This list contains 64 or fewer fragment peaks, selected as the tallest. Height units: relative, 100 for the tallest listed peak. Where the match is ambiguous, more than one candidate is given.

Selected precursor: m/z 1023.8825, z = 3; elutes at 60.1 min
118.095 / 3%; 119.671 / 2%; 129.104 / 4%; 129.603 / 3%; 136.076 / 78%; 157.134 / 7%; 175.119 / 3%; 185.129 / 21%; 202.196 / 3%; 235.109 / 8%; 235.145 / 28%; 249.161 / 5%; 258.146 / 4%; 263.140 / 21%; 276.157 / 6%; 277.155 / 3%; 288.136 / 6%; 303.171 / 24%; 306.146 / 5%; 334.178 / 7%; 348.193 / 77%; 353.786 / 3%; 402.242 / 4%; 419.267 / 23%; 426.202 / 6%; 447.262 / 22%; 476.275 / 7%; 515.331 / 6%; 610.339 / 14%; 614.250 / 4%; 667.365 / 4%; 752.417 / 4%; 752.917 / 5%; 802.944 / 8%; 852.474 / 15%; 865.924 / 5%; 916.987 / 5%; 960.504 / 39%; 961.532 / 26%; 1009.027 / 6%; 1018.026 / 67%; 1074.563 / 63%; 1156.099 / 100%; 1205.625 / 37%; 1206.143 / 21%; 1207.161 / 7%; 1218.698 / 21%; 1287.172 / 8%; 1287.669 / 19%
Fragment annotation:
  276.16 y2
  476.28 y4
  961.53 y8
  1218.70 y10
  667.37 y11++
  752.42 y13++
  802.94 y14++
  852.47 y15++
  916.99 y16++
  960.50 y17++
  1018.03 y18++
  1074.56 y19++
  1156.10 y20++
  1205.63 y21++
  1287.17 y22++
  249.16 b4++
  258.15 y2-H2O
  1009.03 y18-H2O++
  610.34 b10-H2O++
  129.10 a1
  157.13 int. LA-CO
  185.13 int. LA
  235.11 int. AY
  235.15 int. YV-CO
  263.14 int. YV
  277.16 int. YL
  334.18 int. AYV
  348.19 int. LAY
  426.20 int. YVY
  447.26 int. LAYV
  136.08 imm Y
  752.92 y13++ isotope
  1287.67 y22++ isotope
Proposed sequence: (carb)-IRLAYVYLDSEVTGLDTRPFQLTVEK
Confidence: secure
Mods: carbamylation on the N-terminus; Molecular formula: C139H221N35O43; Theoretical neutral mass: 3068.6183 Da; Precursor error: +2.4 ppm; Explained intensity: 86%; Bond coverage: 15 of 25; Organism: Homo sapiens; Neutral mass: 3068.626 Da; Residues the ladder does not order: I1-A4, G14-L15, T17-R18, P19-L22, T23-V24, E25-K26

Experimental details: organism=Homo sapiens. Fragmented by HCD.